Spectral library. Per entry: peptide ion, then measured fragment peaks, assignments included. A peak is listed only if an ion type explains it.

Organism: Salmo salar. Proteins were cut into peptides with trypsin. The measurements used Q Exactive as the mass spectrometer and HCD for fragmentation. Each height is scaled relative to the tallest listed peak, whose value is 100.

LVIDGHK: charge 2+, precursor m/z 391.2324
> 110.07 | 28 <H immonium>
> 129.10 | 16 <y1-18>
> 130.09 | 10 <y1-17>
> 147.11 | 14 <y1>
> 167.09 | 10 <int. GH-28>
> 185.16 | 100 <a2>
> 195.09 | 19 <int. GH>
> 213.16 | 19 <b2>
> 266.16 | 9 <y2-18>
> 284.17 | 9 <y2>
> 310.12 | 9 <int. DGH>
> 323.18 | 4 <y3-18>
> 334.69 | 3 <y6^2>
> 341.19 | 24 <y3>
> 423.20 | 12 <int. IDGH>
> 438.21 | 4 <y4-18>
> 456.22 | 14 <y4>
> 551.30 | 8 <y5-18>
> 569.30 | 39 <y5>
> 668.37 | 11 <y6>
Match confidence: 0.99

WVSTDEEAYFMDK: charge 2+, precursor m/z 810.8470
> 120.08 | 9 <F immonium>
> 129.10 | 13 <y1-18>
> 130.09 | 3 <y1-17>
> 136.08 | 9 <Y immonium>
> 147.11 | 10 <y1>
> 159.09 | 33 <W immonium>
> 189.09 | 4 <int. ST>
> 245.08 | 3 <int. DE>
> 258.16 | 100 <a2>
> 262.14 | 14 <y2>
> 286.15 | 14 <b2>
> 373.19 | 4 <b3>
> 393.18 | 10 <y3>
> 540.25 | 15 <y4>
> 703.31 | 5 <y5>
> 774.35 | 5 <y6>
> 903.38 | 3 <y7>
> 1032.42 | 5 <y8>
> 1335.54 | 13 <y11>
Match confidence: 0.99

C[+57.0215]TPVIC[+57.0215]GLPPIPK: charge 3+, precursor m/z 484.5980
> 129.10 | 16 <y1-18>
> 130.09 | 5 <y1-17>
> 133.04 | 40 <a1>
> 143.12 | 11 <int. GL-28>
> 147.11 | 13 <y1>
> 169.13 | 34 <int. PV-28>
> 171.11 | 4 <int. GL>
> 183.15 | 6 <int. LP-28>
> 195.11 | 10 <int. PP>
> 197.13 | 28 <int. PV>
> 211.14 | 7 <int. LP>
> 218.06 | 10 <int. C[+57.0215]G>
> 226.16 | 9 <y2-18>
> 234.09 | 12 <a2>
> 244.08 | 3 <b2-18>
> 244.17 | 65 <y2>
> 262.09 | 25 <b2>
> 274.12 | 4 <int. IC[+57.0215]>
> 276.18 | 25 <y5^2>
> 308.20 | 58 <int. LPP>
> 310.21 | 11 <int. PVI>
> 331.14 | 9 <a3>
> 341.13 | 3 <b3-18>
> 359.14 | 9 <b3>
> 430.21 | 11 <a4>
> 454.30 | 11 <y4>
> 458.21 | 45 <b4>
> 470.24 | 4 <int. PVIC[+57.0215]>
> 527.26 | 6 <int. PVIC[+57.0215]G>
> 551.36 | 100 <y5>
> 553.28 | 4 <b5-18>
> 571.29 | 11 <b5>
> 721.46 | 12 <y7>
> 770.33 | 3 <b7-18>
> 788.34 | 5 <b7>
> 881.49 | 4 <y8>
Match confidence: 0.99